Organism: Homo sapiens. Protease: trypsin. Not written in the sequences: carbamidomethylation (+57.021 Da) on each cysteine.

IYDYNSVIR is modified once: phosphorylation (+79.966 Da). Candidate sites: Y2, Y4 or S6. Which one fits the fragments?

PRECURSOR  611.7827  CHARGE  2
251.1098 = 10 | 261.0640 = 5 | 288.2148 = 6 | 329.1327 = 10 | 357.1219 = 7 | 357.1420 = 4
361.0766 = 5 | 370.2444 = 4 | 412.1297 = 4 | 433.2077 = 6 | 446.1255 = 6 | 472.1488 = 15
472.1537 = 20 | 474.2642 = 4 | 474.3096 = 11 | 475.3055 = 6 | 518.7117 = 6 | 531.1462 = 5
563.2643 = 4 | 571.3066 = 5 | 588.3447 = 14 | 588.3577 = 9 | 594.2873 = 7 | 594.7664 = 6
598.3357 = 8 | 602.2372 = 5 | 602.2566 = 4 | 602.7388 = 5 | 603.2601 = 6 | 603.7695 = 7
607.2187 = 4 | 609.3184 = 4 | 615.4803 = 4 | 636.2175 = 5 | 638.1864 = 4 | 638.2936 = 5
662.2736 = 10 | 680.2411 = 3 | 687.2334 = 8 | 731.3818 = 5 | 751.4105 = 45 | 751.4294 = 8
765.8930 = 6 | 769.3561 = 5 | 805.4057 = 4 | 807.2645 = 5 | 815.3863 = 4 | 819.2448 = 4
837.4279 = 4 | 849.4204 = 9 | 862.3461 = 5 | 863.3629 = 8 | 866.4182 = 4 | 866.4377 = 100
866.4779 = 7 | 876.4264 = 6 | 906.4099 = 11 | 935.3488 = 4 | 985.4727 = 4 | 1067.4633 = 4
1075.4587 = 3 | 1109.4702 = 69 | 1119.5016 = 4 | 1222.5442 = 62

Answer: Y2 (IY[Phospho]DYNSVIR). The modification must be on Y2, not on Y4, to fit b3 at 472.1488, y6 at 751.4105 and y7 at 866.4377. The fragment evidence, b3 at 472.1488, y6 at 751.4105 and y7 at 866.4377, agrees with Y2 but not with S6.

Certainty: 99%
Peak annotations:
  357.1219 b2
  370.2444 y3-NH3
  472.1488 b3
  474.3096 y4
  588.3447 y5
  603.2601 precursor-NH3++
  751.4105 y6
  849.4204 y7-NH3
  866.4377 y7
  935.3488 b7
  1109.4702 y8
  1222.5442 precursor